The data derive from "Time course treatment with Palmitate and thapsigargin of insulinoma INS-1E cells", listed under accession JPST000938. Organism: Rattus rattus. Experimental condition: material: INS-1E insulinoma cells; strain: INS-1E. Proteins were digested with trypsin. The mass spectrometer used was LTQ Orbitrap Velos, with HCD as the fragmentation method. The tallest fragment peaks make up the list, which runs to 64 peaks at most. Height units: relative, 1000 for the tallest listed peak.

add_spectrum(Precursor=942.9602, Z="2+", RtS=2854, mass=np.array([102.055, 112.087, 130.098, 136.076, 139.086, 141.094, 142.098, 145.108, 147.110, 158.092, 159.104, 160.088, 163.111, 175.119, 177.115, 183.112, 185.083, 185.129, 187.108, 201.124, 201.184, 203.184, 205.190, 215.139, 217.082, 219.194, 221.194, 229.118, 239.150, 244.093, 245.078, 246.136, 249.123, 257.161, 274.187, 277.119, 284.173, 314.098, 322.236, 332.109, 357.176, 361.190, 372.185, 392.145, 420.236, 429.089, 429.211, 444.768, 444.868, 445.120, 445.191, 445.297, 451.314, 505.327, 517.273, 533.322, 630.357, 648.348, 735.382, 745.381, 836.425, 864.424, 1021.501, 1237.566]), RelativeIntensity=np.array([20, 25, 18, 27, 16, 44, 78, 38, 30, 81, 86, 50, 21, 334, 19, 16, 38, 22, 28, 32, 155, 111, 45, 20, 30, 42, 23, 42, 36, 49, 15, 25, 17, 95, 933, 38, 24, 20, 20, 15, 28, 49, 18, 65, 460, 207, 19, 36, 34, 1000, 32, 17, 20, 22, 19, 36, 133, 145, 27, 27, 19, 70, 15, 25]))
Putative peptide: [iTRAQ8plex]-DLDSEFEDLAGDVR
Probability: 99%
PTMs: an iTRAQ 8-plex tag on the N-terminus; Calculated monoisotopic mass: 1883.9056 Da; Cleavages seen: 10 of 13; Protein: PDZ domain-containing protein 8 (Pdzd8, D3ZXY2)
Marked peaks: immonium E = 102.055 | immonium R-17 = 112.087 | y1-17 = 158.092 | y1 = 175.119 | int. LA = 185.129 | int. LD-28 = 201.124 | int. SE = 217.082 | int. LD = 229.118 | int. AGD = 244.093 | int. ED = 245.078 | int. EF-28 = 249.123 | y2-17 = 257.161 | y2 = 274.187 | int. EF = 277.119 | int. DSE-18 = 314.098 | int. DSE = 332.109 | int. DLAG = 357.176 | y3-17 = 372.185 | int. FED = 392.145 | b1 = 420.236 | y4-17 = 429.211 | int. LDSE = 445.191 | a2 = 505.327 | y5 = 517.273 | b2 = 533.322 | y6 = 630.357 | b3 = 648.348 | b4 = 735.382 | y7 = 745.381 | a5 = 836.425 | b5 = 864.424 | y9 = 1021.501 | y11 = 1237.566